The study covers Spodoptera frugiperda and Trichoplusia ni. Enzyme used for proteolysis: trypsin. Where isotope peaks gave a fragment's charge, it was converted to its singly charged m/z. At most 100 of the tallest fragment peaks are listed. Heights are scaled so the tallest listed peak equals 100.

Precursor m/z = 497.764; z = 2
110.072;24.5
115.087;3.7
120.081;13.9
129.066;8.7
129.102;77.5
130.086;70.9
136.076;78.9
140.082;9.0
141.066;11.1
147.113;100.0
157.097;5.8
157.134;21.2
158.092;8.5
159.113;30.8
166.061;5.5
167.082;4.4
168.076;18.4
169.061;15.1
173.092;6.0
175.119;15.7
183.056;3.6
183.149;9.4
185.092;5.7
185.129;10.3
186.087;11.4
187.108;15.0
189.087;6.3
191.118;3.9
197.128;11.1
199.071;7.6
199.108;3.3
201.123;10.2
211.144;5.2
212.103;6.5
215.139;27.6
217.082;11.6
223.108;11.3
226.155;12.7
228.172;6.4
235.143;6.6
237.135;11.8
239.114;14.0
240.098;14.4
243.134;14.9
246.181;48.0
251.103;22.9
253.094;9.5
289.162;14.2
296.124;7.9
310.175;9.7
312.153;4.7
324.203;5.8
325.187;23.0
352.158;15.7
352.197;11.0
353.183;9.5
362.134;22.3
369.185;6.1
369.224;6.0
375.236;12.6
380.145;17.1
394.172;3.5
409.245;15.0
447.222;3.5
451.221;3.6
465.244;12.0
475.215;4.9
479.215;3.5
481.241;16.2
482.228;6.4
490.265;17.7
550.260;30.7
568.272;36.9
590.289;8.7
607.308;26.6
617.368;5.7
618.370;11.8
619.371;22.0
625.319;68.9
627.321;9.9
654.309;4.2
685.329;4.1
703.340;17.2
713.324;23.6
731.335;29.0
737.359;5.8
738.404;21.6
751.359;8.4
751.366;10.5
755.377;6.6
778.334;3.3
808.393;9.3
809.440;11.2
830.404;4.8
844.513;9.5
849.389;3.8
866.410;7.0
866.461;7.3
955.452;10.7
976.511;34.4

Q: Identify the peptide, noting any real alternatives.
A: {"QGALESYVK": "high"}

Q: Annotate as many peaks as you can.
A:
int GA	129.066
y1-18	129.102
y1-17	130.086
imm Y	136.076
y1	147.113
int AL-28	157.134
a2	158.092
b2-18	168.076
b2-17	169.061
int AL	185.129
b2	186.087
int ES-28	189.087
int ES-18	199.071
int LE-28	215.139
int ES	217.082
int SY-28	223.108
y2-18	228.172
b3-18	239.114
b3-17	240.098
int LE	243.134
y2	246.181
int SY	251.103
b4-18	352.197
b4-17	353.183
int ESY-18	362.134
int ESY	380.145
y3	409.245
int ESYV	479.215
b5-18	481.241
b5-17	482.228
b6-18	568.272
y5-18	607.308
y5	625.319
b7-18	731.335
y6	738.404
y7	809.440
b8-18	830.404
y8	866.461

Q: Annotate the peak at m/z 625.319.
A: m/z 625.319 is y5: the last 5 residues (ESYVK), charge 1+.

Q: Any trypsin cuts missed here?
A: Count: 0.